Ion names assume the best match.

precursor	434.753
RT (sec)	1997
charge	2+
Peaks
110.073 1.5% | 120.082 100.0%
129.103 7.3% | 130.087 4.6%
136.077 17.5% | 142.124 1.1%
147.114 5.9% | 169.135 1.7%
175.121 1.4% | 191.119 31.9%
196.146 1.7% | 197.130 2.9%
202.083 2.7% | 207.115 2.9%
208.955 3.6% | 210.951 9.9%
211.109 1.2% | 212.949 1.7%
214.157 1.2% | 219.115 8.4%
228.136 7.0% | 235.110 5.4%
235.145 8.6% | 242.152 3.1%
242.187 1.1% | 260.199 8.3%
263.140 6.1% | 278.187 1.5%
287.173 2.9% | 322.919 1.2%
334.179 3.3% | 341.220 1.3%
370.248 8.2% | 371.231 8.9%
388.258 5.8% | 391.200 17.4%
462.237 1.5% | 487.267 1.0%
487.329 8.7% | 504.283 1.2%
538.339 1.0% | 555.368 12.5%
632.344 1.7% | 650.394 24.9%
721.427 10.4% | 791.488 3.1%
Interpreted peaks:
  147.114 y(1)
  260.199 y(2)
  388.258 y(3)
  487.329 y(4)
  650.394 y(5)
  721.427 y(6)
  219.115 b(2)
  129.103 y(1)-H2O
  130.087 y(1)-NH3
  242.187 y(2)-H2O
  370.248 y(3)-H2O
  371.231 y(3)-NH3
  191.119 a(2)
  207.115 internal-AY-CO
  214.157 internal-QI-CO
  228.136 internal-VQ
  235.110 internal-AY
  235.145 internal-YV-CO
  242.152 internal-QI
  263.140 internal-YV
  334.179 internal-AYV
  341.220 internal-VQI
  391.200 internal-YVQ
  462.237 internal-AYVQ
  504.283 internal-YVQI
  120.082 immonium F
  136.077 immonium Y
Peptide call: FAYVQIK
Estimated probability: 99%
PTMs: none | Cleavages seen: 6 of 6 | Residues whose order the peaks leave open: none

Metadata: Origin (species): Homo sapiens. The fragments were produced by HCD.